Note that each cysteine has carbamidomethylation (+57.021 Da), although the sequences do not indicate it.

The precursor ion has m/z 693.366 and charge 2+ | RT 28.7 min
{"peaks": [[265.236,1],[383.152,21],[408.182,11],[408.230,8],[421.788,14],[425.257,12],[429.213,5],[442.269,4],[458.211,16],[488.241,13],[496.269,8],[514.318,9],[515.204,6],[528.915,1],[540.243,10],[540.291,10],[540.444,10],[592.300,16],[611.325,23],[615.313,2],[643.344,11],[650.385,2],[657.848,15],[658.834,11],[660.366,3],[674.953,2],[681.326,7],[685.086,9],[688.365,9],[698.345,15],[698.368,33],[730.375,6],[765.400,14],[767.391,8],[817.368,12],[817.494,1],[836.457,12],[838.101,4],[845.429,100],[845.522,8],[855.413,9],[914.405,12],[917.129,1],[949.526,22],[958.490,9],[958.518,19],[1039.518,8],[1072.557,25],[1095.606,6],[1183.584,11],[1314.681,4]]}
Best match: ALENLFSADHIR [confident]
Modified residues: none | Explained intensity: 48% | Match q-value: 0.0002 | Observed mass: 1384.717 Da
Ion assignments: 408.230 y3-NH3, 425.257 y3, 540.291 y4, 592.300 y10-H2O++, 611.325 y5, 657.848 y11++, 681.326 y6-NH3, 688.365 b6, 698.368 y6, 845.429 y7, 958.518 y8, 1072.557 y9, 1183.584 y10-H2O, 1314.681 y11

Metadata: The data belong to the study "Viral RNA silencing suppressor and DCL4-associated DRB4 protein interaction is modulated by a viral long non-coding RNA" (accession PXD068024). Organism(s): Nicotiana benthamiana. The sample: material: leaf; treatment: TurboID-EYFP-p14 (bait); extract: streptavidin enrichment of biotinylated proteins; dose: 200 µM biotin; time: 40 h post-infiltration plus 6 h biotin; method: timsTOF Pro 2, DDA. For digestion, trypsin was used.